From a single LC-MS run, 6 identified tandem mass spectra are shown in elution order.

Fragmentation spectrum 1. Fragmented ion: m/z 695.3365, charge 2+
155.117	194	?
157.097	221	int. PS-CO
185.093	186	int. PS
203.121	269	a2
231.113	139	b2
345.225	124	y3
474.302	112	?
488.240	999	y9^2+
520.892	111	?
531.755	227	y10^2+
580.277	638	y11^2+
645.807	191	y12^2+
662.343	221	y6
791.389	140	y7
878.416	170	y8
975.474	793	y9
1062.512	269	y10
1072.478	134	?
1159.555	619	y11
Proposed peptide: VMPSPSETTDIGR
How sure: firm, 99%
PTMs: none
Theoretical neutral mass: 1388.6606 Da

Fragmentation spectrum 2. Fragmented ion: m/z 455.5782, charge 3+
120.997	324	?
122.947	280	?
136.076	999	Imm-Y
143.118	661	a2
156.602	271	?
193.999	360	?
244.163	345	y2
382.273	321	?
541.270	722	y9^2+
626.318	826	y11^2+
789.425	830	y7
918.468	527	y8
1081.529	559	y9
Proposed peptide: IGLYEGSKSWPK
How sure: good, 90%
PTMs: none
Theoretical neutral mass: 1363.7136 Da

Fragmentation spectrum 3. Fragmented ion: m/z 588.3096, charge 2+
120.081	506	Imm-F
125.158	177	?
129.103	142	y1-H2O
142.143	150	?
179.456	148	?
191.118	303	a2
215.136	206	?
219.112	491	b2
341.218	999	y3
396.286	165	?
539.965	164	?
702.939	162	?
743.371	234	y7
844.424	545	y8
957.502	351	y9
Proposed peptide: FAITAEMAPPK
How sure: good, 90%
PTMs: none
Theoretical neutral mass: 1174.6056 Da

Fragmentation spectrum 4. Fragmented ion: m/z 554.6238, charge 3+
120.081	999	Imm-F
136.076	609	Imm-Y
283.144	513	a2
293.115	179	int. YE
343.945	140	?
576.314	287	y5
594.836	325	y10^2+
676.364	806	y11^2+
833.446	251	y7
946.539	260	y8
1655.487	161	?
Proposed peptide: FYYEILEKDASRK
How sure: good, 90%
PTMs: none
Theoretical neutral mass: 1660.8461 Da

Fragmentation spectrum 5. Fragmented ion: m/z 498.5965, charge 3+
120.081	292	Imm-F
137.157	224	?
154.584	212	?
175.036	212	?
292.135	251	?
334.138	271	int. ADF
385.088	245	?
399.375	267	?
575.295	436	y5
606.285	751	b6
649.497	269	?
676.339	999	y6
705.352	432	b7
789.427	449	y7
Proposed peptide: SGKADFVLTGNWAK
How sure: good, 90%
PTMs: none
Theoretical neutral mass: 1492.7674 Da

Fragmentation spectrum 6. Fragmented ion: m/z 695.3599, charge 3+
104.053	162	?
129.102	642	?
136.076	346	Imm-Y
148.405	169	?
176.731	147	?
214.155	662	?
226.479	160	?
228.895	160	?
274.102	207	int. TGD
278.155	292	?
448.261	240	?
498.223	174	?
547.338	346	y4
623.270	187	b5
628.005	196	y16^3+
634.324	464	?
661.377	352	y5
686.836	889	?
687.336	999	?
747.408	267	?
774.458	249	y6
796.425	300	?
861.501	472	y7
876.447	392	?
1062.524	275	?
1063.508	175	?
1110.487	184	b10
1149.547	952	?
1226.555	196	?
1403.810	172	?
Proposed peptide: SDYKEITTGDLSLNPFKR
How sure: good, 90%
PTMs: none
Theoretical neutral mass: 2083.0586 Da

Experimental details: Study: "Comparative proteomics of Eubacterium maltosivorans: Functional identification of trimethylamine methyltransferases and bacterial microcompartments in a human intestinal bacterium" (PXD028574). Sample organism: Eubacterium maltosivorans. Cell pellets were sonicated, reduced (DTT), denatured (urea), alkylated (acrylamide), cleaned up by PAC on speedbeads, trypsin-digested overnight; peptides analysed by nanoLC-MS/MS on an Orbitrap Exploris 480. Cleavage enzyme: trypsin. The spectra come from Orbitrap Exploris 480, and fragmentation was by HCD.